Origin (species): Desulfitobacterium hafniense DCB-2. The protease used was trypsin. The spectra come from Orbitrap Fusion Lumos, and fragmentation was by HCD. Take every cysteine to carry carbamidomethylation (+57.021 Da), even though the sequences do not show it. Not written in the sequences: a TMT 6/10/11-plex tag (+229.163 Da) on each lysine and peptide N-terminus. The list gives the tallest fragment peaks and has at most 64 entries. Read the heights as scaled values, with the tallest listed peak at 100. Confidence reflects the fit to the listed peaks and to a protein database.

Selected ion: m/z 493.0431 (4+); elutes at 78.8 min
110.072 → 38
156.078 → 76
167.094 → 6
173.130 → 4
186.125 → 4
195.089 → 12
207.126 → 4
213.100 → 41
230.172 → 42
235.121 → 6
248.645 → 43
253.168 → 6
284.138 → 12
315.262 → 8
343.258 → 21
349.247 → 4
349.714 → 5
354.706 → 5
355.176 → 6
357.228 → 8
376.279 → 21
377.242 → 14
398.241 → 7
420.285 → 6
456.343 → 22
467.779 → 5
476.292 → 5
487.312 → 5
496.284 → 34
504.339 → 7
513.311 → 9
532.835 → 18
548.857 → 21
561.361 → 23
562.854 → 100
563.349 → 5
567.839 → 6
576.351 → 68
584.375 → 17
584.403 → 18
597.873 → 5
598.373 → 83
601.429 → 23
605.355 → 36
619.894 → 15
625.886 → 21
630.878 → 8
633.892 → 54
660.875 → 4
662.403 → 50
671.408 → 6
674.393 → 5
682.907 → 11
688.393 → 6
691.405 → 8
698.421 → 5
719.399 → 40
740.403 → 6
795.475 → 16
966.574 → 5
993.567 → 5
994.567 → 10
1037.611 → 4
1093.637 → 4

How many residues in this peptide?
It has 13 residues.

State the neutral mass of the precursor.
It comes to 1968.143 Da, via (m/z − 1.00728) × 4.

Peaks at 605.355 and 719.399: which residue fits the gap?
With a residue mass of 114.043, asparagine (N) matches the gap of 114.044.

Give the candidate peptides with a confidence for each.
  FDINVSLRPHGQK	99%

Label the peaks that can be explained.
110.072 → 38 imm(H)
156.078 → 76 ?
167.094 → 6 ?
173.130 → 4 ?
186.125 → 4 ?
195.089 → 12 ?
207.126 → 4 ?
213.100 → 41 ?
230.172 → 42 tag ion
235.121 → 6 ?
248.645 → 43 ?
253.168 → 6 ?
284.138 → 12 ?
315.262 → 8 ?
343.258 → 21 ?
349.247 → 4 a1
349.714 → 5 y4^2
354.706 → 5 ?
355.176 → 6 ?
357.228 → 8 internal-SLR
376.279 → 21 y1
377.242 → 14 b1
398.241 → 7 y5^2
420.285 → 6 ?
456.343 → 22 ?
467.779 → 5 y6-NH3^2
476.292 → 5 y6^2
487.312 → 5 y2-NH3
496.284 → 34 ?
504.339 → 7 y2
513.311 → 9 ?
532.835 → 18 y7^2
548.857 → 21 ?
561.361 → 23 y3
562.854 → 100 ?
563.349 → 5 ?
567.839 → 6 y8-NH3^2
576.351 → 68 y8^2
584.375 → 17 ?
584.403 → 18 ?
597.873 → 5 ?
598.373 → 83 ?
601.429 → 23 ?
605.355 → 36 b3
619.894 → 15 ?
625.886 → 21 y9^2
630.878 → 8 ?
633.892 → 54 ?
660.875 → 4 ?
662.403 → 50 ?
671.408 → 6 ?
674.393 → 5 y10-NH3^2
682.907 → 11 y10^2
688.393 → 6 ?
691.405 → 8 a4
698.421 → 5 y4
719.399 → 40 b4
740.403 → 6 ?
795.475 → 16 y5
966.574 → 5 ?
993.567 → 5 ?
994.567 → 10 ?
1037.611 → 4 ?
1093.637 → 4 ?

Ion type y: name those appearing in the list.
y1, y2, y3, y4, y5, y6, y7, y8, y9 and y10.

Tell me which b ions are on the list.
b1, b3 and b4.

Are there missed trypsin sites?
None present.

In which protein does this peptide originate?
Aspartyl/glutamyl-tRNA(Asn/Gln) amidotransferase subunit B (gatB, B8FP47), residues 201 to 213.